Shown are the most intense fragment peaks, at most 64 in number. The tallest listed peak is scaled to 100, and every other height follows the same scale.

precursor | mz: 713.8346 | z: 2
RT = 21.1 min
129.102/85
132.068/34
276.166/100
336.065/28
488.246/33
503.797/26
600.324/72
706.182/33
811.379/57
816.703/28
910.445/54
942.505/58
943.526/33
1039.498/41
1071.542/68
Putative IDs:
1. ATNTEVVSCEFAR [good, 90%]
Formula: C59H95N17O22S
Mass error: -0.8 ppm
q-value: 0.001
Protein match: Propanediol utilization microcompartment protein PduB (CPZ25_010725, A0A4P9C8C6)
Location: 93-105
Measured neutral mass: 1425.655 Da
Ion assignments:
| m/z | ion |
|---|---|
| 811.379 | y7 |
| 910.445 | y8 |
| 1039.498 | y9 |

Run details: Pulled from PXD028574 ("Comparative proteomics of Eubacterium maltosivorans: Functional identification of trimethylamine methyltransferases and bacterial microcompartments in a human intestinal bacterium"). Sample organism: Eubacterium maltosivorans. Experimental condition: material: cells; medium: basal medium with 2.5 g/L peptone and 2.5 g/L yeast extract; treatment: betaine; dose: 20 mM; time: late exponential phase. Protein cleavage by trypsin. Fragmentation: HCD; instrument: Orbitrap Exploris 480.